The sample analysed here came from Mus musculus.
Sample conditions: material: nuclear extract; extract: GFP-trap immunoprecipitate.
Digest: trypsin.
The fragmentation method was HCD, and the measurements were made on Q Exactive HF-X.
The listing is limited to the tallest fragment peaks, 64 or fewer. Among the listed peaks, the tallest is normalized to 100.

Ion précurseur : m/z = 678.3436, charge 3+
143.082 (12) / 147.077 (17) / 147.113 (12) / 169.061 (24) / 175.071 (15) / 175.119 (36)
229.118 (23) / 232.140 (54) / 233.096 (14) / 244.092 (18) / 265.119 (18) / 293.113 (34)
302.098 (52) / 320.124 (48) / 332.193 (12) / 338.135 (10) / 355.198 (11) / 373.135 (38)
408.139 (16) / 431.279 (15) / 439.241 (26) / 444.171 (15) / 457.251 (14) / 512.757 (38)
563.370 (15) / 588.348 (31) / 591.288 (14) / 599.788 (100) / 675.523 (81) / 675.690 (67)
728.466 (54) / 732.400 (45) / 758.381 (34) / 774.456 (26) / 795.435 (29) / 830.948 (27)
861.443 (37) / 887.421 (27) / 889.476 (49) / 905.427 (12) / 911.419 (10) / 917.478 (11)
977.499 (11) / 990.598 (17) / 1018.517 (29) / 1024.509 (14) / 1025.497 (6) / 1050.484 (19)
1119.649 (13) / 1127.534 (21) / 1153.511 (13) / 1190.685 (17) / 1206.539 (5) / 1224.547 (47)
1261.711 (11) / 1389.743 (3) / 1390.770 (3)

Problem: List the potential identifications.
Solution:
  [+42.0106]-SGDAAAEQAAEYVPEKVKK, 0.99

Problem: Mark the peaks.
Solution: y1+ 147.113, b2-H2O+ 169.061, int. GDA 244.092, b3+ 302.098, int. PEK 355.198, b4+ 373.135, b5+ 444.171, y6+ 728.466, y14++ 795.435, y15++ 830.948, y8+ 990.598, y9+ 1119.649, y10+ 1190.685, y11+ 1261.711

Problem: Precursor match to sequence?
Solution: Error -1.1 ppm vs. calculated m/z 678.3444.